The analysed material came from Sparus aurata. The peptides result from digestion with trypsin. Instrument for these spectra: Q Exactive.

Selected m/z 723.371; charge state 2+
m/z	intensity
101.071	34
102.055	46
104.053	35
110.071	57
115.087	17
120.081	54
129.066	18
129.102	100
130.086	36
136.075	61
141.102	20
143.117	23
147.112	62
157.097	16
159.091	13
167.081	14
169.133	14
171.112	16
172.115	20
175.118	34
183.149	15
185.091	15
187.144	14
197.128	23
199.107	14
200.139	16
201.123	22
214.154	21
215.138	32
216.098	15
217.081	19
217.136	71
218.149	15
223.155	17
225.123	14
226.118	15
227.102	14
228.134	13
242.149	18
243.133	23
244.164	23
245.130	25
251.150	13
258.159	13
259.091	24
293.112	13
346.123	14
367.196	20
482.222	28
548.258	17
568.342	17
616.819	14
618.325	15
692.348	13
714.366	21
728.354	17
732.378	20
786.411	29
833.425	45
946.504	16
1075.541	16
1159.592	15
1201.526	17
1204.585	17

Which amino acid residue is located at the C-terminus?
It is arginine (R).

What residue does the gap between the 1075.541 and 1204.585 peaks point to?
Measured gap 129.044 versus residue mass 129.043: a match to glutamate (E).

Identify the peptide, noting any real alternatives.
  QLEEITAINQMR (very high)

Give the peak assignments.
175.118 (y1), 548.258 (y4), 732.378 (y6), 833.425 (y7), 946.504 (y8), 1075.541 (y9), 1204.585 (y10), 242.149 (b2), 714.366 (b6), 225.123 (b2-NH3), 482.222 (b4-H2O), 101.071 (a1), 214.154 (a2), 102.055 (imm(E)), 104.053 (imm(M))

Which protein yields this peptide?
ArfGAP with RhoGAP domain, ankyrin repeat and PH domain 1 (ARAP1, A0A671W7B6), residues 1316 to 1327.

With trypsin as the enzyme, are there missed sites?
There are none.